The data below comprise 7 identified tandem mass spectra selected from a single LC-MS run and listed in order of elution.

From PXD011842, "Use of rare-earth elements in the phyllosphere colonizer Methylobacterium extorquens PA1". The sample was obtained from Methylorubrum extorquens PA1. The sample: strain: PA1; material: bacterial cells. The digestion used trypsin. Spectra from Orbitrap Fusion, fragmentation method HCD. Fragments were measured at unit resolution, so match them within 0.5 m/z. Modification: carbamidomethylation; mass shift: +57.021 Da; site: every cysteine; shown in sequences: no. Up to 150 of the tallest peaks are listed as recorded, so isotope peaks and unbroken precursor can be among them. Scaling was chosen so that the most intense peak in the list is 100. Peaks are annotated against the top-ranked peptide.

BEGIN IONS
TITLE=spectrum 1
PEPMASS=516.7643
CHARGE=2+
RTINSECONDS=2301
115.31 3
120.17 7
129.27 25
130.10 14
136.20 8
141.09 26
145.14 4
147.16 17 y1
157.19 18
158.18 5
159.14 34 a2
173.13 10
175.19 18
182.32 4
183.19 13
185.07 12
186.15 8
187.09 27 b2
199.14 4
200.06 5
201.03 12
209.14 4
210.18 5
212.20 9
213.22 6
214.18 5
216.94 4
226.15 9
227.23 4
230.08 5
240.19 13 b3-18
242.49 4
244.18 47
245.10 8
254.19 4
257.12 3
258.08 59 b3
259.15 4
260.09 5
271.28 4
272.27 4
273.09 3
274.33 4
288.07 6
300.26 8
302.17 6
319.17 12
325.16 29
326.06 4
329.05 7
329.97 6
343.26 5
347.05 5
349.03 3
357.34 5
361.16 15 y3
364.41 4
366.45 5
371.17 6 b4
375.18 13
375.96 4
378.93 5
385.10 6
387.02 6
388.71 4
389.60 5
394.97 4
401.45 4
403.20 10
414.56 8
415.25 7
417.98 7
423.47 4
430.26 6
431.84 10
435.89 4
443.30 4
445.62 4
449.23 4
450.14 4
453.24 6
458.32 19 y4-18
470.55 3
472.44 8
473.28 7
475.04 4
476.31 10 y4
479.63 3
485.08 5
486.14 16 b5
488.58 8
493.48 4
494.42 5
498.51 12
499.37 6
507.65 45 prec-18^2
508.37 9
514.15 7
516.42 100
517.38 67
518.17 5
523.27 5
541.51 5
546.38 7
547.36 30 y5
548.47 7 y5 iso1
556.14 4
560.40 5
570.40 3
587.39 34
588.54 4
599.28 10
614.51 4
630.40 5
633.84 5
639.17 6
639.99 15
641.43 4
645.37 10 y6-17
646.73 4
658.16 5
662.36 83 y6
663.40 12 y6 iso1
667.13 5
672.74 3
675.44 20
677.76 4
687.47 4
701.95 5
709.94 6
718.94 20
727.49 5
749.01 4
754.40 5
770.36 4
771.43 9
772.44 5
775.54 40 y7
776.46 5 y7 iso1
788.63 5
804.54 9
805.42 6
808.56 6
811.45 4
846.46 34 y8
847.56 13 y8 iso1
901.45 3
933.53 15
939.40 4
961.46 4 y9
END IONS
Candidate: ADALDADTLK [confident, 99%]
Intensity explained: 31%; Taxon: Methylorubrum extorquens; Measured neutral mass: 1031.514 Da

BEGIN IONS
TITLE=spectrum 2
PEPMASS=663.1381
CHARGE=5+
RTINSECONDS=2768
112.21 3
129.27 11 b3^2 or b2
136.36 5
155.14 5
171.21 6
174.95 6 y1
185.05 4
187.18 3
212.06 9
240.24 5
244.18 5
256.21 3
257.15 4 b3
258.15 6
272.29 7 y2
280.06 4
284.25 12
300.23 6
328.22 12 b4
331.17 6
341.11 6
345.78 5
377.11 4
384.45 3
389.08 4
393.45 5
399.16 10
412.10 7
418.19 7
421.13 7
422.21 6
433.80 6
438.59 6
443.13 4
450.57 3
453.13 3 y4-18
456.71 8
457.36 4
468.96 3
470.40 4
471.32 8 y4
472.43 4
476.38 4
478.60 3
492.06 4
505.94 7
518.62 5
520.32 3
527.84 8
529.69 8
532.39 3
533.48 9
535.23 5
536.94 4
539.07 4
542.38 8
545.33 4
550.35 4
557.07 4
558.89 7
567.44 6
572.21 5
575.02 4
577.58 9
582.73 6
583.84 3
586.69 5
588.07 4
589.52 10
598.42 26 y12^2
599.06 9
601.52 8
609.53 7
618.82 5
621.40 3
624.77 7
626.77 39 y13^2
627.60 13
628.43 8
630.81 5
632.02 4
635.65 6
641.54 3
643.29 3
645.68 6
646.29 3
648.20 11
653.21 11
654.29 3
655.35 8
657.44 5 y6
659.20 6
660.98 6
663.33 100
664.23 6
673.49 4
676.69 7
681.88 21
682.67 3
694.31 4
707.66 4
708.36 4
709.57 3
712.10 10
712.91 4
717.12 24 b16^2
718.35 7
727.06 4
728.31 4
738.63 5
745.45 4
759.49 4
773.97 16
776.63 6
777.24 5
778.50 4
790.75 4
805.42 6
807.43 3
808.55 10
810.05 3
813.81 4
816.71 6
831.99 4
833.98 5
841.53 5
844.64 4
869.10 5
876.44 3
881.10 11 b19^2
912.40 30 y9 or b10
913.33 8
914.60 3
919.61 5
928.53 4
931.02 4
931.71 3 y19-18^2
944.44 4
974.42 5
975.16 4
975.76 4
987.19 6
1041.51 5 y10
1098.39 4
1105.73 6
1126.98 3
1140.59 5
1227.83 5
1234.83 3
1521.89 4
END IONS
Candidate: AGKAPSTDSPHAALGALSQEGIGPGEPSAADAKPR [confident, 99%]
Intensity explained: 19%; Taxon: Methylorubrum extorquens; Measured neutral mass: 3310.654 Da

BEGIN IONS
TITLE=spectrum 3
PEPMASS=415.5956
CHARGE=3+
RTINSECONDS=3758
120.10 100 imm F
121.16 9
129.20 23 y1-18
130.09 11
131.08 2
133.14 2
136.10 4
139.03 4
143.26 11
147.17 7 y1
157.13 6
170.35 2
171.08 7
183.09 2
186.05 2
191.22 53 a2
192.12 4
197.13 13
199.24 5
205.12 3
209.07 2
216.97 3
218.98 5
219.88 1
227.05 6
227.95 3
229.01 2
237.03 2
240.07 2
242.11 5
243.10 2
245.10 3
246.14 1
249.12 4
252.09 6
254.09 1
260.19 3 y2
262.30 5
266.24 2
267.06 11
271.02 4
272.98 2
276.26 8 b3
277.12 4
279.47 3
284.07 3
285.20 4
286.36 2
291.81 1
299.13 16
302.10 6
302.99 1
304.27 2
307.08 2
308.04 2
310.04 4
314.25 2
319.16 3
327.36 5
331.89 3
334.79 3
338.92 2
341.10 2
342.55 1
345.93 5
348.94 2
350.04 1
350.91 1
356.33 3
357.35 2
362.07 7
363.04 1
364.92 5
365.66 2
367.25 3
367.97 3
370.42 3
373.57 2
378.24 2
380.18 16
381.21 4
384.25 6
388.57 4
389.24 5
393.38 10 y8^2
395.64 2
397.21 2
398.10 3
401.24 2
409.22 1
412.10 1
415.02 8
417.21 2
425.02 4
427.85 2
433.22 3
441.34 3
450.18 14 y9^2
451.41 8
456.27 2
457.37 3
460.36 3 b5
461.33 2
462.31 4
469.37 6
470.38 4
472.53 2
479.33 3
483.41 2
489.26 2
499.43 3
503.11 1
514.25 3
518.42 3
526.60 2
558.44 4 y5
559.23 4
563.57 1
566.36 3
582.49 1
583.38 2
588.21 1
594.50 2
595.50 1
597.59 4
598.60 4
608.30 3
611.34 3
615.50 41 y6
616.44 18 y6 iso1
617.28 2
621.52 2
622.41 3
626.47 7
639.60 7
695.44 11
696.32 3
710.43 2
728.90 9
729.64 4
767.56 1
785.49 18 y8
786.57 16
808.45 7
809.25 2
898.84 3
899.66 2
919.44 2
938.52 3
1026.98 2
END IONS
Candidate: AFGALGIGGLKLK [confident, 99%]
Intensity explained: 37%; Measured neutral mass: 1243.765 Da

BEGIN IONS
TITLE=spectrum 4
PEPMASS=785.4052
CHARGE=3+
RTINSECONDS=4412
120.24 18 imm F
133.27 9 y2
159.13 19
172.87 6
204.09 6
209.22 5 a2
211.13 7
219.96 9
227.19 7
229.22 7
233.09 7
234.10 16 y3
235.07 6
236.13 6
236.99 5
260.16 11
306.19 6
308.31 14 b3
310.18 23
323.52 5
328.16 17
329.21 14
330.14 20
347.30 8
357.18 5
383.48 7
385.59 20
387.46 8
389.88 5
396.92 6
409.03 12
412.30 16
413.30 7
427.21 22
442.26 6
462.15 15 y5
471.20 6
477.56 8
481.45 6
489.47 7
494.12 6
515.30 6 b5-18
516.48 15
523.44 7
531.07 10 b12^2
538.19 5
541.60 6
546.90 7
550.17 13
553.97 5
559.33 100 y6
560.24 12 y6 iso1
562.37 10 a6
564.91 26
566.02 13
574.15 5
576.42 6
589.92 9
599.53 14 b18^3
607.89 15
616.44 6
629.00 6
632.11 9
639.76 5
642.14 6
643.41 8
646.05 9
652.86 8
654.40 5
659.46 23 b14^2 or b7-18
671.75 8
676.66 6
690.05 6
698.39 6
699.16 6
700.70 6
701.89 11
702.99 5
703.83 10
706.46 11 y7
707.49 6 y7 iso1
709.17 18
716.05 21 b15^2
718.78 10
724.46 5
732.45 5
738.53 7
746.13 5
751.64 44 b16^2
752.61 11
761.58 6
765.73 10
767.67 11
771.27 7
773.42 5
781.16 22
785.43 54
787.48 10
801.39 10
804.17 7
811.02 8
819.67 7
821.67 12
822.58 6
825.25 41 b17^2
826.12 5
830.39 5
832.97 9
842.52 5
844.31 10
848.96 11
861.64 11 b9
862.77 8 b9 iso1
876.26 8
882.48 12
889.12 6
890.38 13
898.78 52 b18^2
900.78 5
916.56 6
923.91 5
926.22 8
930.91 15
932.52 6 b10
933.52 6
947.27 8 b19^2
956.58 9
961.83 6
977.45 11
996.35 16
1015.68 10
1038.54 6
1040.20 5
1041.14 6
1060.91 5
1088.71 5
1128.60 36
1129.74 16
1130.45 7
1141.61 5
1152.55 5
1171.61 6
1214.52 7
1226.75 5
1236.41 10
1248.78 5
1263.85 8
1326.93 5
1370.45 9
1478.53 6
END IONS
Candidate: VHAKPGSAIAGAQEIAFFPPMTGG [confident, 99%]
Intensity explained: 28%; Measured neutral mass: 2353.194 Da

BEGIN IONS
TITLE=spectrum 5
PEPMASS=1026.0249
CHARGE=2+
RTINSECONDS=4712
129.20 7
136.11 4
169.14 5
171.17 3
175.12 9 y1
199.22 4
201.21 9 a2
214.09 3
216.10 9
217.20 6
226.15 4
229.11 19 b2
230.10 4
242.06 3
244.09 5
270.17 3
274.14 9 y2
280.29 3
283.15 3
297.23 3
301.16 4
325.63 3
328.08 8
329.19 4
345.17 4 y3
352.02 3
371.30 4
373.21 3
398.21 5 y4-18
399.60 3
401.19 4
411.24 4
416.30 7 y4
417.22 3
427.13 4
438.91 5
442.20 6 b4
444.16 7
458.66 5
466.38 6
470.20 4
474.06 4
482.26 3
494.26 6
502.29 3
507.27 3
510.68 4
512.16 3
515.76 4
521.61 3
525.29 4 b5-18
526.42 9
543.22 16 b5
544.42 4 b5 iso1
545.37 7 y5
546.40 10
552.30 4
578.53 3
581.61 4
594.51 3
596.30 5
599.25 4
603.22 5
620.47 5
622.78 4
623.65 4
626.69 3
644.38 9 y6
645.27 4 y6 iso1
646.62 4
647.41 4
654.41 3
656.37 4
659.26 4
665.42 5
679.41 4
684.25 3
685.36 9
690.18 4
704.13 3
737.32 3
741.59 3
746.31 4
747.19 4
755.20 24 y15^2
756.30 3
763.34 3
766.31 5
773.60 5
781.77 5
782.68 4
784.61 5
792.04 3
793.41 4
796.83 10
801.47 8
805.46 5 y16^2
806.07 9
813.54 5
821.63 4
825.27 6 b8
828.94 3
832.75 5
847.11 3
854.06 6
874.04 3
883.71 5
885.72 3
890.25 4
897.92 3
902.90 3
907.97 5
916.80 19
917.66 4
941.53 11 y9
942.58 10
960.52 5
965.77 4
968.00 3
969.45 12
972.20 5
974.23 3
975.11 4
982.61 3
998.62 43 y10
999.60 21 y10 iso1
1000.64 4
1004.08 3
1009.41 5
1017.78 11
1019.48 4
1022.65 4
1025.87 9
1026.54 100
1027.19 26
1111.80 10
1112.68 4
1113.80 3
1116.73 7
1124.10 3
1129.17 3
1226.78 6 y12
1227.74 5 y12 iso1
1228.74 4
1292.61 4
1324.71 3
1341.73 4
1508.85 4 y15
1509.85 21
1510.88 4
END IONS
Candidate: DLVNTPANDLGPAEVEAAVR [confident, 99%]
Intensity explained: 24%; Taxon: Methylorubrum extorquens; Measured neutral mass: 2050.035 Da

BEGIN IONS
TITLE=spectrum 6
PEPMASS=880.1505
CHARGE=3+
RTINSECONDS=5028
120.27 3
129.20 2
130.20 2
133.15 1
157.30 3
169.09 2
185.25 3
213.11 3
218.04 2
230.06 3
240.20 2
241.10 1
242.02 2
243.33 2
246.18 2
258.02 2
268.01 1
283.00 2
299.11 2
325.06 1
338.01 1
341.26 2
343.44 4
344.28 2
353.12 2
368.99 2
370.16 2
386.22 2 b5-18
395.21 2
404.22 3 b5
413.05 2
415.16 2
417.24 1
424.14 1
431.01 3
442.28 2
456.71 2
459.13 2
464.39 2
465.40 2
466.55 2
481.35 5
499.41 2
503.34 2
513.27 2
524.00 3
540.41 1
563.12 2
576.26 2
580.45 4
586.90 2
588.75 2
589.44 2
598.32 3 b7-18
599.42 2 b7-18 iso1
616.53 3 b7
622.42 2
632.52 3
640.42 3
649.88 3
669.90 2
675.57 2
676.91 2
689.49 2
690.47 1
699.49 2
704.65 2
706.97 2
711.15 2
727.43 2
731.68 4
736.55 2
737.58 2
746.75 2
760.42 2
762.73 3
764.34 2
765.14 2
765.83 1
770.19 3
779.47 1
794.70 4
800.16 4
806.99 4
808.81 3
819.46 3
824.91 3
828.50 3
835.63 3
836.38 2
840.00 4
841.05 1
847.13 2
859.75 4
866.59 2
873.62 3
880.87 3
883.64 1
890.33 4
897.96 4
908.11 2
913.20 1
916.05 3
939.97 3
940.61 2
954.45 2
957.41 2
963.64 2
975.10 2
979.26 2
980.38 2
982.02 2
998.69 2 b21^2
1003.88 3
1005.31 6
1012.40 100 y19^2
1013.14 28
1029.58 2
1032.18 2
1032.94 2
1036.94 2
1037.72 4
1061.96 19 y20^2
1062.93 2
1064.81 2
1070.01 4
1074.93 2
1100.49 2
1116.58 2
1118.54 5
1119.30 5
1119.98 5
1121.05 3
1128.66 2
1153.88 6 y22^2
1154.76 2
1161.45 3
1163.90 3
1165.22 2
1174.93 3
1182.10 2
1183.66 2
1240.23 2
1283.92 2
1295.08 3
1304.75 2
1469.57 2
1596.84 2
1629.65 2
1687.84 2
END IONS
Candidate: SSTGALVPMGTLASIRDIAGPQIVQR [probable, 90%]
Intensity explained: 28%; Measured neutral mass: 2637.430 Da

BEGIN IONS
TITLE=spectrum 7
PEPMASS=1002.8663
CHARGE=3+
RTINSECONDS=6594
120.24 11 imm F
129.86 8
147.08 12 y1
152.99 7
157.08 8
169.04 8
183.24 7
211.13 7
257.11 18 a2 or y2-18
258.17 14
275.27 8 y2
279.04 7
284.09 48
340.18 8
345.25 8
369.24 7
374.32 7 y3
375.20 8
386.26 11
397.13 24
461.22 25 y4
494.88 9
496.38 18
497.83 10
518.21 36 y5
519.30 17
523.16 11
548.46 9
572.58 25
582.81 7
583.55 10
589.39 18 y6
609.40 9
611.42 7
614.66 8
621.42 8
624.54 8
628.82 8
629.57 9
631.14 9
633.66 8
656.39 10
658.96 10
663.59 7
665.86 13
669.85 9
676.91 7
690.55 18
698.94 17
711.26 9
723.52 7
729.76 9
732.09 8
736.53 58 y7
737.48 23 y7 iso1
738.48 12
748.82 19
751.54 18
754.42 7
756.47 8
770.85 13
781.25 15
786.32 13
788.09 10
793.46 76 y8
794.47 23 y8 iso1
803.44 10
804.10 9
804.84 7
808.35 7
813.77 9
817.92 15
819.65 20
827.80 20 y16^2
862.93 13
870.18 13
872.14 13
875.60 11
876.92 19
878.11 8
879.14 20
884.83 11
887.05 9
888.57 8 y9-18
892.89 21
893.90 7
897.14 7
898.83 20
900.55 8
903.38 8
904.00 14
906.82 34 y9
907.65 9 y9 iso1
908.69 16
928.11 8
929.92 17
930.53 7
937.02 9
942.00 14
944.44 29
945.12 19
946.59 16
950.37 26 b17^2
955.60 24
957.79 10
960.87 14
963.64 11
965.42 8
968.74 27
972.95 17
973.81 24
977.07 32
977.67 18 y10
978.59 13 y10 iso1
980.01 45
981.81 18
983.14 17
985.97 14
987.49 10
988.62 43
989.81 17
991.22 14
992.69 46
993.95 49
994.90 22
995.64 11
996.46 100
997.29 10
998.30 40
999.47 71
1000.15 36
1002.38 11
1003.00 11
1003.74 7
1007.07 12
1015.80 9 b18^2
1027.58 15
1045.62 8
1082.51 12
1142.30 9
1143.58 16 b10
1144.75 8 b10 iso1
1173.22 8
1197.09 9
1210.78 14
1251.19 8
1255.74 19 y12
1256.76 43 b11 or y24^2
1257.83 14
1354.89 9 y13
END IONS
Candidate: RQPIEGSEFVLPADLVFMAIGFAGSVQK [confident, 99%]
Intensity explained: 22%; Measured neutral mass: 3005.577 Da